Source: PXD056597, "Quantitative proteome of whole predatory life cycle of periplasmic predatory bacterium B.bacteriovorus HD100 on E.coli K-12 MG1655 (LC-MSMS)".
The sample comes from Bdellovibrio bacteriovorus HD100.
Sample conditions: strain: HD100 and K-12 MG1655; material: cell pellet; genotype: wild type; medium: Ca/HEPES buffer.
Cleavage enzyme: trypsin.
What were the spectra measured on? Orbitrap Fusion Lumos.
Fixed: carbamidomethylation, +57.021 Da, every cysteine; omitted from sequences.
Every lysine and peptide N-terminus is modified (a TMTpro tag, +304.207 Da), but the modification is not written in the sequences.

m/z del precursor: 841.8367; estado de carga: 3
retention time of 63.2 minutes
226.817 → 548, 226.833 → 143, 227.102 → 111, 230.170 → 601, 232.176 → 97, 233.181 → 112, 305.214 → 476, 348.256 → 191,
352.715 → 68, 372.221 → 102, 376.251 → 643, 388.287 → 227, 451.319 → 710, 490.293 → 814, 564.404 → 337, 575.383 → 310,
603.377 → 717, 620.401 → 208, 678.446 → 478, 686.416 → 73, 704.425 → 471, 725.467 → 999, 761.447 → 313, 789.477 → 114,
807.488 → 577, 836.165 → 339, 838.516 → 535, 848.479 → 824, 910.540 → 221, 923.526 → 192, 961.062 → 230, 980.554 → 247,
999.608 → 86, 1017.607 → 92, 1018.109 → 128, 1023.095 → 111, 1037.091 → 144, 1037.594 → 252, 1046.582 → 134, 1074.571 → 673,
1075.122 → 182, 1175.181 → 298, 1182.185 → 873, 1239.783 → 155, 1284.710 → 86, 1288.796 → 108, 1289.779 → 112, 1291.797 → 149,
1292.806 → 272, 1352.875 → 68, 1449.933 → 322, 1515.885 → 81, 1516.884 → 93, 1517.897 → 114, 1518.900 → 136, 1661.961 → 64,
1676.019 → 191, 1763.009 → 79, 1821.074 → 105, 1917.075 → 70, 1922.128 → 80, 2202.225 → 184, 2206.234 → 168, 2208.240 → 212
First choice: ANITGSPEPLKENLK
Match confidence: confident, 99%
Precursor error: -0.3 ppm
Protein: Flagellar secretion chaperone FliS (fliS, Q6MQ70)
Location: 93-107
Species: Bdellovibrio bacteriovorus
Order taken from the database: P7-E8
Assigned peaks:
ion	m/z
y1	451.319
y2	564.404
y3	678.446
y4	807.488
y5	1239.783
y5 2+	620.401
y6	1352.875
y7	1449.933
y7 2+	725.467
y9	1676.019
y9 2+	838.516
y11 2+	910.540
y12 2+	961.062
y13 2+	1017.607
b1	376.251
b2	490.293
b3	603.377
b4	704.425
b5	761.447
b6	848.479
b8	1074.571
b10	1284.710
b12 2+	923.526
b13 2+	980.554
b14 2+	1037.091
y4-H2O	789.477
b4-H2O	686.416
a1	348.256
a3	575.383
a8	1046.582
precursor-NH3 3+	836.165
int PE	227.102
int PLKENL	999.608
whole tag	305.214
y13 2+ 13C	1018.109
b14 2+ 13C	1037.594